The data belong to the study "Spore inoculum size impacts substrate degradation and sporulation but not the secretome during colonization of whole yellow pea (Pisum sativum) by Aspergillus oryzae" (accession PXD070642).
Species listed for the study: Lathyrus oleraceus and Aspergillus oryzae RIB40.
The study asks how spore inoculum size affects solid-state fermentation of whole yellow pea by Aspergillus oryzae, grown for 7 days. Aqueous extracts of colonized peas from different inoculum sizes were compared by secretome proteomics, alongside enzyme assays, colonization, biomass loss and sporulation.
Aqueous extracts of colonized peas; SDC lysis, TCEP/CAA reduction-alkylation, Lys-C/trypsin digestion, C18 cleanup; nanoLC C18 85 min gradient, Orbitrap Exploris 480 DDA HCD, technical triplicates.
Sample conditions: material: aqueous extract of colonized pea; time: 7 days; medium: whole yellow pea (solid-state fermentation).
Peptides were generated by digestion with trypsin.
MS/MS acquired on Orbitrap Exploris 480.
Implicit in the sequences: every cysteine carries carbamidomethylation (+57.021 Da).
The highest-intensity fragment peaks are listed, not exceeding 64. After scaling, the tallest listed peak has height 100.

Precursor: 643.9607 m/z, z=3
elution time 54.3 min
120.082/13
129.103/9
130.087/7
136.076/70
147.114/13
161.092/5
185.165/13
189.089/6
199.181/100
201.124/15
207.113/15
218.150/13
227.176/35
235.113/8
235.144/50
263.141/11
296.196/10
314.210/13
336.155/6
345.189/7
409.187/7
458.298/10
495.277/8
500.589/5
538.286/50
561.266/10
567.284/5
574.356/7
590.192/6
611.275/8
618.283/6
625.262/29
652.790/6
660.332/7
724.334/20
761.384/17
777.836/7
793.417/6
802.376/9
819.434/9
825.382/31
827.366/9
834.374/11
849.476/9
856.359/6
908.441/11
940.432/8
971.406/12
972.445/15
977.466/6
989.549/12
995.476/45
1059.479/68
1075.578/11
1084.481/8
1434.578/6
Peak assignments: 129.103: y1-H2O+, 130.087: y1-NH3+, 136.076: Imm-Y, 147.114: y1+, 201.124: y2-NH3+, 218.150: y2+, 235.144: a2+, 263.141: b2+, 567.284: y5+, 611.275: y11++, 777.836: y13++, 802.376: y14-CH4SO++, 825.382: y14-H2O++, 834.374: y14++, 856.359: y8+, 971.406: y9+, 1084.481: y10+
Call: YVLWM(+15.99)HIDSSDYGEAK 98%
Modified residues: oxidation on M5 | Stretches of unproven order: Y1-V2, W4-M5, S9-D11, Y12-E14
Likely interfering peptide: LISFTVTDSM(+15.99)R [z=2] - 227.176: b2+, 314.210: b3+, 409.187: y3+, 625.262: y5+, 724.334: y6+, 972.445: y8+, 1059.479: y9+